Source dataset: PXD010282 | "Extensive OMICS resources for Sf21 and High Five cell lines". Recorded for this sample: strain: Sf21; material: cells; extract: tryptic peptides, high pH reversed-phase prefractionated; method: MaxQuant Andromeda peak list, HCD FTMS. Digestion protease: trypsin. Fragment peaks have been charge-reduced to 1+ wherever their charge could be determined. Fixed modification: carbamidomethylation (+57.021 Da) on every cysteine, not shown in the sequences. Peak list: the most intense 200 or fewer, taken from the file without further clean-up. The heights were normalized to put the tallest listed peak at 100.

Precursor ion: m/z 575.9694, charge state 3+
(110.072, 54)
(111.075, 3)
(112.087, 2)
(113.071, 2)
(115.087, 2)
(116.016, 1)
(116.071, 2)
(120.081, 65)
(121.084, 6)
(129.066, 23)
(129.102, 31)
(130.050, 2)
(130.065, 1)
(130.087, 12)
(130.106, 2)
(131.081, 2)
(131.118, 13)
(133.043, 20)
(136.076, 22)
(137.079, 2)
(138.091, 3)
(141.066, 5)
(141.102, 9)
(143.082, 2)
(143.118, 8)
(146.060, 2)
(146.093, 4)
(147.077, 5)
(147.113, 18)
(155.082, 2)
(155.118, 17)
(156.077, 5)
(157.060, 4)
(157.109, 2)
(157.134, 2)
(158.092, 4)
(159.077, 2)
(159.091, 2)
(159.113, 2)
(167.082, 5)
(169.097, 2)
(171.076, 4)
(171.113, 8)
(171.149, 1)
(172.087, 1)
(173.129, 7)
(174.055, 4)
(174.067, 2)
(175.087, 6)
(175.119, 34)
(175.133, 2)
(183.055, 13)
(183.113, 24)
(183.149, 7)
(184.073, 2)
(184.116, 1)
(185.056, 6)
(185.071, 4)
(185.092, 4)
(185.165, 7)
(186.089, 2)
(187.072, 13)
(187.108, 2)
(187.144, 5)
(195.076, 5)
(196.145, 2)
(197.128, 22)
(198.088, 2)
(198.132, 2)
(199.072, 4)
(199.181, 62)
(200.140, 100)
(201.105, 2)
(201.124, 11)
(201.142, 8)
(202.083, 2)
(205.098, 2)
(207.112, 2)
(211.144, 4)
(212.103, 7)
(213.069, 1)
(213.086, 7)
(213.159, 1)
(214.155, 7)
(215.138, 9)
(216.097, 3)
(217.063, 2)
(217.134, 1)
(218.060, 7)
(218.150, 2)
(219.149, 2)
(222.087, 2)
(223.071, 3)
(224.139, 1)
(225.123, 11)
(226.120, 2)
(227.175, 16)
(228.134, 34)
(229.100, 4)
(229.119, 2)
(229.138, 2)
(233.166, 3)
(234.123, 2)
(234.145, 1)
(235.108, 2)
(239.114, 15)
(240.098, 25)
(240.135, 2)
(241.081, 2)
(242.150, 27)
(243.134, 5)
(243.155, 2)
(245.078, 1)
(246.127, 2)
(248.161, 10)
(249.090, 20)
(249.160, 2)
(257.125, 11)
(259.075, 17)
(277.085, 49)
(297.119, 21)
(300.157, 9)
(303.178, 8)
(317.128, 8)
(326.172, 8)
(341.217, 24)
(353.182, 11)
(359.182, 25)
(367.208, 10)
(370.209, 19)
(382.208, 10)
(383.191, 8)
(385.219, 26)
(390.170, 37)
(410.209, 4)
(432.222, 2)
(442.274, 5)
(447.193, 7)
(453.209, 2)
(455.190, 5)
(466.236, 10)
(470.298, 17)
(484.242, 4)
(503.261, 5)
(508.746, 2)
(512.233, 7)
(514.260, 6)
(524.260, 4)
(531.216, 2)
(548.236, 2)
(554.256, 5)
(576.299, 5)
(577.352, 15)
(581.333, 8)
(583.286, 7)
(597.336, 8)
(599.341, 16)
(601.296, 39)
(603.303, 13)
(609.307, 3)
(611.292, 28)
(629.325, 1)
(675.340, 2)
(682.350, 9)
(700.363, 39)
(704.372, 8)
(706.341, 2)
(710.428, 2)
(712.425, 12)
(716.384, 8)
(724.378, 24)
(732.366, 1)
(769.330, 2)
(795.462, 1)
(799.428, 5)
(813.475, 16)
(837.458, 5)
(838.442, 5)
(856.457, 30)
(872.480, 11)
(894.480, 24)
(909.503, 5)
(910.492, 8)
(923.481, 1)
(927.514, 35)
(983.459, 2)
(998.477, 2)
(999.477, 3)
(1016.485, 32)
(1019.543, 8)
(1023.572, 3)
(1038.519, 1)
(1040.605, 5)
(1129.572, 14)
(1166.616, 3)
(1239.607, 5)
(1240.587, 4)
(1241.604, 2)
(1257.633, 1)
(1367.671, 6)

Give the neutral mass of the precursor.
The neutral mass is 1724.886 Da, from (m/z − 1.00728) × 3.

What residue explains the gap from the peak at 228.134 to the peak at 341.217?
The interval measures 113.083 and matches leucine or isoleucine (L/I), residue mass 113.084.

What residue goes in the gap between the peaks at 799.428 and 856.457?
The match is glycine (G): gap 57.029, residue mass 57.021.

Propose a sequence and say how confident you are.
NLLQQICGVVSEHTK
Probability correct: 0.99
Also possible: none in contention

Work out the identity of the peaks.
110.072 → imm H
111.075 → imm H 13C
116.071 → y2-NH3^2
129.102 → y1-H2O
130.087 → y1-NH3
133.043 → imm C(cam)
147.113 → y1
200.140 → a2
201.142 → a2 13C
228.134 → b2
229.138 → b2 13C
248.161 → y2
317.128 → int(CGV)
341.217 → b3
367.208 → y3-H2O
370.209 → int(LQQ)
385.219 → y3
453.209 → int(VSEH)
455.190 → int(SEHT)
508.746 → y9^2
514.260 → y4
583.286 → y5-H2O
597.336 → b5
601.296 → y5
682.350 → y6-H2O
700.363 → y6
799.428 → y7
838.442 → y8-H2O
856.457 → y8
998.477 → y9-H2O
999.477 → y9-H2O 13C
1016.485 → y9
1129.572 → y10
1239.607 → y11-H2O
1257.633 → y11
1367.671 → y12-H2O

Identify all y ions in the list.
y1, y2, y3, y4, y5, y6, y7, y8, y9, y10 and y11.

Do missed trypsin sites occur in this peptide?
None present.

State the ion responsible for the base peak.
The ion observed at m/z 200.140 is a2. It represents the first 2 residues (NL), charge 1+, minus CO.

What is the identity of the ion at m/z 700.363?
The ion observed at m/z 700.363 is y6. It represents the last 6 residues (VSEHTK), charge 1+.